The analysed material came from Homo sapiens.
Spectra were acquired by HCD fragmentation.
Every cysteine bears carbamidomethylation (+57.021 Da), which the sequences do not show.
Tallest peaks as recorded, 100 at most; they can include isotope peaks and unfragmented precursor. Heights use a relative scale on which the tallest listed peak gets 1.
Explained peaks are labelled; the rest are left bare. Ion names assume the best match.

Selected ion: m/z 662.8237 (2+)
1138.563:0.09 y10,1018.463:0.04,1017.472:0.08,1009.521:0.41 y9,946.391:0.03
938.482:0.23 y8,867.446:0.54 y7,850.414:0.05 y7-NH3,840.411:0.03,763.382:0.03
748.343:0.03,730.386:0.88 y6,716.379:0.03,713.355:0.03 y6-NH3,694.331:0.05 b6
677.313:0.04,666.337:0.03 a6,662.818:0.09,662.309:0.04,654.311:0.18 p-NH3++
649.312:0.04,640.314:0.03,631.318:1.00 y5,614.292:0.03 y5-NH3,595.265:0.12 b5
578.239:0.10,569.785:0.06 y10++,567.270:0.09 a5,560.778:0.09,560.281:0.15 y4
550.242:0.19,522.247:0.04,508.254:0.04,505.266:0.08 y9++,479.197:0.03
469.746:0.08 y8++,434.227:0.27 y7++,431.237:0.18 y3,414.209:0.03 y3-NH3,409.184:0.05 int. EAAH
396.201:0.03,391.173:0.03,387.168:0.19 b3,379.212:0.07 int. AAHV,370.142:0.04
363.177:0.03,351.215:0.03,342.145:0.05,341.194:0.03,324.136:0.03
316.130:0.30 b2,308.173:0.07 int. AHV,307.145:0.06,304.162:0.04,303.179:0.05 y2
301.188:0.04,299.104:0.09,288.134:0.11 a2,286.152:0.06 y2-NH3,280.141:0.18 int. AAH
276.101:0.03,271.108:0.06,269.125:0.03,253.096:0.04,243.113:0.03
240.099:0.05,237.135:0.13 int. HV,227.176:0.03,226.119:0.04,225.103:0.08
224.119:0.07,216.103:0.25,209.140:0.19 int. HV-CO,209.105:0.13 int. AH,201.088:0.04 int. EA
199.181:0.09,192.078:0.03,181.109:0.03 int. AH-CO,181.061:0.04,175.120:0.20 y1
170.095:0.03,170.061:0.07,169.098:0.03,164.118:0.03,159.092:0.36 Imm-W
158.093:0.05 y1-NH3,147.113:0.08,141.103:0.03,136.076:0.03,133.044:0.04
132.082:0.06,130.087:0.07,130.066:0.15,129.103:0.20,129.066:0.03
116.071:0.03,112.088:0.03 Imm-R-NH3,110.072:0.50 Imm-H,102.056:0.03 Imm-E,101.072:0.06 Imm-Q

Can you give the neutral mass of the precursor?
1323.633 Da, which is the difference m/z − 1.00728 multiplied by 2.

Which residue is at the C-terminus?
R, that is, arginine.

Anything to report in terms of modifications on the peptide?
No modifications to list.

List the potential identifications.
WEAAHVAEQQR
Probability correct: 0.99